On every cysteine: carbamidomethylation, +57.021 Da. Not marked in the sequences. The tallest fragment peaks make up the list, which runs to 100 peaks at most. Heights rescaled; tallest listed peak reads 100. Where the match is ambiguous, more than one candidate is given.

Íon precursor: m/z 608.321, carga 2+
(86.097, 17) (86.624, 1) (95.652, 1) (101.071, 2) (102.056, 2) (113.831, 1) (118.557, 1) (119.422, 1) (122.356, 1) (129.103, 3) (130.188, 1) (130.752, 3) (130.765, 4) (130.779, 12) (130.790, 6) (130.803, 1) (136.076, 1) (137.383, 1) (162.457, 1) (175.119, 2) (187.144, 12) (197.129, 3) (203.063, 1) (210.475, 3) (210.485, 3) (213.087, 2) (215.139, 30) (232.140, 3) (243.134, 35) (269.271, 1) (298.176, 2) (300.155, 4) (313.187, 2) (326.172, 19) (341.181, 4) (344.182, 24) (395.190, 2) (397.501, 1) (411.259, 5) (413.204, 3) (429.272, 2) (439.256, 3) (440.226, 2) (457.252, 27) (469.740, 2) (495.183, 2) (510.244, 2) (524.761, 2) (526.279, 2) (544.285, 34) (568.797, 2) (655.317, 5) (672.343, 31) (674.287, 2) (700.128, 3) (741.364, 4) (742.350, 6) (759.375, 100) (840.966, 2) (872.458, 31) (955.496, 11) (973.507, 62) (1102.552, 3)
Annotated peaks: 973.507 (y9); 243.134 (b2); 544.285 (y5); 872.458 (y8); 215.139 (a2); 457.252 (y4); 344.182 (b3); 326.172 (b3-H2O); 86.097 (imm(L/I)); 955.496 (y9-H2O); 439.256 (b4-H2O); 232.140 (y2); 1102.552 (y10); 101.071 (imm(Q)); 440.226 (y4-NH3); 175.119 (y1); 102.056 (imm(E))
Peptide: LETLSQSPQGR
Match confidence: high, 99%
Close rivals: n/a
Molecular formula: C50H86N16O19; Intensity explained: 54%; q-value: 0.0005; Species: Homo sapiens; Residues whose order the peaks leave open: L4-Q6, P8-Q9

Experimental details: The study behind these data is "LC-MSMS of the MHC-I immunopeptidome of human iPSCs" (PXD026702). Source species: Homo sapiens. The analysis was done without digesting the sample with a protease. Instrument for these spectra: Q Exactive HF.